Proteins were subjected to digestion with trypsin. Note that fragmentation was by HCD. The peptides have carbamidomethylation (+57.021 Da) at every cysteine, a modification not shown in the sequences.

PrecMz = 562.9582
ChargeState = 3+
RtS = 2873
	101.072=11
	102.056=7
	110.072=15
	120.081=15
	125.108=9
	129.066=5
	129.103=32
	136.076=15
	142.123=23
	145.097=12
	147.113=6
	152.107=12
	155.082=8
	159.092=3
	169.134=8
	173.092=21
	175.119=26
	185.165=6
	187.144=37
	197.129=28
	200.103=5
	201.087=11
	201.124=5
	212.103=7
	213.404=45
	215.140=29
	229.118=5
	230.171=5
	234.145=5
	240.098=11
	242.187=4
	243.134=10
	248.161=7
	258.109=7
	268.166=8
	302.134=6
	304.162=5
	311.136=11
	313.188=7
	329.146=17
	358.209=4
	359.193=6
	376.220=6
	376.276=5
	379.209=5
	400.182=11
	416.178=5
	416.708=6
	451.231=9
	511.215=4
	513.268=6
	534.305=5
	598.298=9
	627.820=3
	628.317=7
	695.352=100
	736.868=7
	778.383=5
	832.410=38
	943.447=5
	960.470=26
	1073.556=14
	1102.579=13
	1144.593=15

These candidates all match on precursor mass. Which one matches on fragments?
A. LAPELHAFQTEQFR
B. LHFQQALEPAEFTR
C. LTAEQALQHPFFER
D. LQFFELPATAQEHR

C, LTAEQALQHPFFER. In terms of matched b and y ions, the counts are 1 for A, 1 for B, 12 for C and 1 for D.

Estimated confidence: 99%
Peak labels: 101.072: immonium Q; 102.056: immonium E; 110.072: immonium H; 120.081: immonium F; 145.097: int(TA-CO); 155.082: int(TA-H2O); 173.092: int(TA); 175.119: y1; 187.144: a2; 197.129: b2-H2O; 200.103: int(QA); 201.087: int(AE); 215.140: b2; 240.098: int(EQ-H2O); 258.109: int(EQ); 268.166: b3-H2O; 302.134: int(TAE); 304.162: y2; 311.136: int(AEQ-H2O); 313.188: int(QAL); 329.146: int(AEQ); 379.209: int(LQH); 400.182: int(AEQA); 416.708: y6++; 451.231: y3; 598.298: y4; 627.820: y10-H2O++; 628.317: y10-NH3++; 695.352: y5; 736.868: y12++; 778.383: y13-H2O++; 832.410: y6; 943.447: y7-NH3; 960.470: y7; 1073.556: y8; 1144.593: y9